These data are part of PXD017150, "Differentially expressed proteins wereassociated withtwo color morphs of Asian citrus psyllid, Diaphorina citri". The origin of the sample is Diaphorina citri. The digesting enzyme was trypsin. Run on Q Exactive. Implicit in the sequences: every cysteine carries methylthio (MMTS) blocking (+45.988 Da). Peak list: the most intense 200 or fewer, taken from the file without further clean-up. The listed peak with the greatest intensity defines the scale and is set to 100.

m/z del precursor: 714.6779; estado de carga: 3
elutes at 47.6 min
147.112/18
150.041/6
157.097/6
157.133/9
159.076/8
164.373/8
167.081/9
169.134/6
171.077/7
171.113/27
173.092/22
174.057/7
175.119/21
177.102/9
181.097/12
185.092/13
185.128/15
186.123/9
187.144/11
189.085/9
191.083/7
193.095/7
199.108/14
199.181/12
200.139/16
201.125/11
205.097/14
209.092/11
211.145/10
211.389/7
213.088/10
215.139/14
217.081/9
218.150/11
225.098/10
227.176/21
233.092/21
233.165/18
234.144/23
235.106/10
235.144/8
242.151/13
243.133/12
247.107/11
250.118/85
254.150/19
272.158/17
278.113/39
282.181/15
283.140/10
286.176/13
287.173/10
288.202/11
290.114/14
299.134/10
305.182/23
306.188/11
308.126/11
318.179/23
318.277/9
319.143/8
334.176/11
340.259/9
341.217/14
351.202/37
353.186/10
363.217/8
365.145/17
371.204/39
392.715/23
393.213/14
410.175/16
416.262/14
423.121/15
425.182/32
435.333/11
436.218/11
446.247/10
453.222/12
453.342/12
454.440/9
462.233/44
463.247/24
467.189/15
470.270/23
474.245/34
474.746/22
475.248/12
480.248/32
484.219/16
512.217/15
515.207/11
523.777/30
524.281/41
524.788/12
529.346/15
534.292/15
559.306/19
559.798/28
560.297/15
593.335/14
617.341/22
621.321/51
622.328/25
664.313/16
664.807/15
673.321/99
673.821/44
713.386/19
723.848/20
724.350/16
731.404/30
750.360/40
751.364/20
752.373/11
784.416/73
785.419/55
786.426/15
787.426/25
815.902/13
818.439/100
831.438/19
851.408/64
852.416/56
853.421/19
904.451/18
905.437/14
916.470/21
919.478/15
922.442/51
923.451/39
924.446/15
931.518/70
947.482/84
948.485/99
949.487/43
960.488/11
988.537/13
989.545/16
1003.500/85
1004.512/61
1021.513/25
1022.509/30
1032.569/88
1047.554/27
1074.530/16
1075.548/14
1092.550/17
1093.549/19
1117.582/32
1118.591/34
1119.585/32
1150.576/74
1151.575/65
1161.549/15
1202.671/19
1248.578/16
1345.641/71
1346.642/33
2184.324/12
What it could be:
1. SGYGFIATPSSNEDVFVHSK 99%
Modifications: none
Formula: C96H140N24O32
Calculated mass: 2141.0065 Da
Mass error: +2.5 ppm
Matched intensity: 17%
Measured neutral mass: 2141.012 Da
Residues whose order the peaks leave open: S1-Y3, I6-A7, D14-V15
Peaks accounted for: {"147.112": "y1", "234.144": "y2", "371.204": "y3", "470.270": "y4", "617.341": "y5", "831.438": "y7", "960.488": "y8", "1074.530": "y9", "1161.549": "y10", "1248.578": "y11", "1345.641": "y12", "673.321": "y12(2+)", "723.848": "y13(2+)", "815.902": "y15(2+)", "308.126": "b3", "365.145": "b4", "512.217": "b5", "177.102": "y3-H2O(2+)", "664.313": "y12-H2O(2+)", "750.360": "y14-H2O(2+)", "290.114": "b3-H2O", "484.219": "a5", "673.821": "y12(2+)+i", "724.350": "y13(2+)+i", "1346.642": "y12+i"}
Likely interfering peptide: KASSEPLAYVAVATESASASAK [z=3] - b2 200.139, y2 218.150, b3 287.173, y3 305.182, y6 534.292, y7 621.321, b7 713.386, b8 784.416, y9 851.408, y10 922.442, b9 947.482, y11 1021.513, y12 1092.550, b11 1117.582